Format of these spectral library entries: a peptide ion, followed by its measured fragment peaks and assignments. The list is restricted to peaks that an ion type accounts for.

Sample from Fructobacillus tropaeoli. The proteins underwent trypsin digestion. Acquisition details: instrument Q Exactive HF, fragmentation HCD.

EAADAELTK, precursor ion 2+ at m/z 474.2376
84.045 / 43 <imm. E-H2O>
84.081 / 43 <imm. K-NH3>
86.097 / 59 <imm. L/I>
102.055 / 39 <a1>
129.103 / 42 <y1-H2O>
130.086 / 34 <y1-NH3>
147.113 / 81 <y1>
159.076 / 33 <internal AD-CO>
173.092 / 87 <a2>
183.076 / 69 <b2-H2O>
187.071 / 69 <internal AD>
201.087 / 47 <b2>
215.140 / 19 <internal LT>
230.150 / 22 <y2-H2O>
248.160 / 100 <y2>
254.114 / 30 <b3-H2O>
258.108 / 21 <internal AAD>
314.172 / 21 <internal AEL>
316.114 / 45 <internal DAE>
361.243 / 77 <y3>
369.139 / 32 <b4-H2O>
387.152 / 32 <b4>
440.180 / 21 <b5-H2O>
490.285 / 32 <y4>
561.323 / 93 <y5>
676.352 / 76 <y6>
Match confidence: 99%

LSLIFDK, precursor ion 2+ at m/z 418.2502
84.081 / 4 <imm. K-NH3>
86.097 / 100 <imm. L/I>
120.081 / 6 <imm. F>
129.102 / 5 <y1-H2O>
130.087 / 3 <y1-NH3>
147.113 / 9 <y1>
173.128 / 13 <a2>
183.112 / 1 <b2-H2O>
199.181 / 5 <internal LI-CO>
201.123 / 11 <b2>
227.176 / 4 <internal LI>
262.139 / 11 <y2>
296.197 / 2 <b3-H2O>
314.207 / 5 <b3>
376.187 / 2 <internal IFD>
391.198 / 1 <y3-H2O>
409.208 / 17 <y3>
522.292 / 5 <y4>
635.375 / 4 <y5>
722.406 / 5 <y6>
Match confidence: 99%

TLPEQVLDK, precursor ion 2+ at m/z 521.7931
70.066 / 38 <imm. P>
72.081 / 5 <imm. V>
74.061 / 6 <a1>
84.045 / 3 <imm. E-H2O>
84.081 / 8 <imm. K-NH3>
86.097 / 23 <imm. L/I>
101.071 / 12 <imm. Q>
129.102 / 10 <y1-H2O>
130.086 / 6 <y1-NH3>
147.113 / 11 <y1>
187.144 / 100 <a2>
199.108 / 8 <internal PE-CO>
215.139 / 13 <b2>
227.102 / 9 <internal PE>
228.135 / 2 <internal QV>
244.129 / 2 <y2-H2O>
262.140 / 5 <y2>
355.160 / 14 <internal PEQ>
357.175 / 1 <internal EQV>
375.223 / 5 <y3>
414.726 / 9 <y7++>
454.229 / 10 <internal PEQV>
456.245 / 1 <internal QVLD>
474.293 / 5 <y4>
567.312 / 3 <internal PEQVL>
584.340 / 1 <y5-H2O>
585.324 / 3 <y5-NH3>
602.351 / 6 <y5>
682.340 / 2 <internal PEQVLD>
731.391 / 4 <y6>
828.448 / 6 <y7>
Match confidence: 99%

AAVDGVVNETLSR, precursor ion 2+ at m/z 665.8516
72.081 / 100 <imm. V>
86.097 / 13 <imm. L/I>
115.087 / 20 <a2>
129.103 / 5 <internal GV-CO>
143.081 / 29 <b2>
143.118 / 5 <internal AV-CO>
157.097 / 3 <internal GV>
171.112 / 3 <internal AV>
175.120 / 6 <y1>
187.107 / 2 <internal VD-CO>
215.103 / 10 <internal VD>
242.149 / 9 <b3>
244.093 / 4 <internal NE>
262.150 / 8 <y2>
272.125 / 15 <internal VDG>
286.139 / 2 <internal AVD>
343.158 / 4 <internal VNE>
357.176 / 5 <b4>
371.192 / 6 <internal VDGV>
375.236 / 4 <y3>
386.202 / 3 <a5>
396.188 / 4 <b5-H2O>
414.195 / 11 <b5>
442.232 / 3 <internal VVNE>
476.283 / 10 <y4>
485.270 / 3 <a6>
513.267 / 3 <b6>
719.366 / 15 <y6>
818.429 / 10 <y7>
Match confidence: 99%